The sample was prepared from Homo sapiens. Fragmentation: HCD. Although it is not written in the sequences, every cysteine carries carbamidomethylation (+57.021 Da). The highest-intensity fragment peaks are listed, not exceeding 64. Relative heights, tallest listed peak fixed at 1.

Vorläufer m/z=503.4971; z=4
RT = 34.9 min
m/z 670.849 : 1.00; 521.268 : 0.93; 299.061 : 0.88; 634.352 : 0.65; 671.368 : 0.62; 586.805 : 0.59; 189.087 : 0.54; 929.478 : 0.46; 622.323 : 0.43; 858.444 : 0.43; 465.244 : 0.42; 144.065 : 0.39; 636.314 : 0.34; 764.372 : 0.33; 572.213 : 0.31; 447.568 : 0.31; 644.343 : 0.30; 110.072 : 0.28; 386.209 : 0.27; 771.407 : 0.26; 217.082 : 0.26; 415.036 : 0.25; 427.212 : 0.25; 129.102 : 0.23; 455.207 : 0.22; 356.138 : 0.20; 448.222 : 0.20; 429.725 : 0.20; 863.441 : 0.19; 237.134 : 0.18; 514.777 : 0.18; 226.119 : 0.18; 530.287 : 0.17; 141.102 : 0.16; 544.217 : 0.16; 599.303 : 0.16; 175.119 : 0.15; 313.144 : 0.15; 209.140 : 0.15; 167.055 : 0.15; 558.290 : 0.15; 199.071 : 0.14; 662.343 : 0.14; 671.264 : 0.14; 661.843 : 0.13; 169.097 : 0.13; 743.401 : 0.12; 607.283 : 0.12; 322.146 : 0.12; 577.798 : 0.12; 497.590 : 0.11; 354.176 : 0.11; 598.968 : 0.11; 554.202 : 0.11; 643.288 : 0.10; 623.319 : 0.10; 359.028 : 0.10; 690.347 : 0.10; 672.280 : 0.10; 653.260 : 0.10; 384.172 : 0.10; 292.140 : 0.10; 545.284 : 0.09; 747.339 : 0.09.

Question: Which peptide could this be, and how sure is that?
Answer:
- DTAM(ox)HVPAGSVASHLGTTSR (prob. 0.99)

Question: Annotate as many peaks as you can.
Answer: 670.849 y_14++, 521.268 y_5, 634.352 y_6, 586.805 y_12++, 189.087 a_2, 929.478 y_9, 622.323 y_13++, 858.444 y_8, 465.244 y_9++, 572.213 b_5, 447.568 y_14+++, 110.072 immonium H, 386.209 y_7++, 771.407 y_7, 217.082 b_2, 455.207 AM(ox)HV internal, 356.138 AM(ox)H internal, 429.725 y_8++, 237.134 HV internal, 514.777 y_10++, 226.119 PAG internal, 141.102 PA-CO internal, 544.217 a_5, 599.303 y_18+++ M+1, 175.119 y_1, 209.140 HV-CO internal, 558.290 y_11++, 199.071 b_2-H2O, 662.343 y_14-NH3++, 661.843 y_14-H2O++, 169.097 PA internal, 607.283 b_6-CH4SO, 577.798 y_12-H2O++, 598.968 y_18+++, 554.202 b_5-H2O, 384.172 M(ox)HV internal

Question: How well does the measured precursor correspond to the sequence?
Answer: We calculate m/z 503.4970, so the error is +0.2 ppm.

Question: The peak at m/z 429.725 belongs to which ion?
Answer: m/z 429.725 corresponds to y_8++, i.e. the last 8 residues (SHLGTTSR), charge 2+.

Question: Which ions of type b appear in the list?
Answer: b2 and b5.